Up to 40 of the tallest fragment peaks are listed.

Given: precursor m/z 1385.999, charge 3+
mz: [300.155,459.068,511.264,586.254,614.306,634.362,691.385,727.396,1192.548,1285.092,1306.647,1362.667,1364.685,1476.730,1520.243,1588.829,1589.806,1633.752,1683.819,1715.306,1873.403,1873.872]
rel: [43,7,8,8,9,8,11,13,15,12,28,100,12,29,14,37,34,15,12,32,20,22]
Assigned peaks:
b(3): 300.155
y(5): 634.362
y(6): 691.385
b(7): 727.396
y(10): 1192.548
y(12): 1362.667
y(14): 1588.829
y(28)++: 1633.752
y(29)++: 1715.306
Match: IADISQVYTQNAEM(+15.99)RPLGC(+57.02)C(+57.02)MILIGIDEEQGPQVYK
Estimated confidence: about even, 40%
Other candidates: IADISQVYTQNAEMRPLGC(+57.02)C(+57.02)M(+15.99)ILIGIDEEQGPQVYK [less likely, 20%]

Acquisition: Species of origin: Homo sapiens. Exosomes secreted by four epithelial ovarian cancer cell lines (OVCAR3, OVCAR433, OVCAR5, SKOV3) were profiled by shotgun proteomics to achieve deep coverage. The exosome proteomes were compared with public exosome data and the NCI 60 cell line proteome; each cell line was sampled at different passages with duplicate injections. Conditions of this sample: strain: OVCAR5; material: exosomes from cell culture; health: epithelial ovarian cancer; method: Q Exactive LC-MS/MS. Proteins were digested with trypsin. Which fragmentation method? HCD.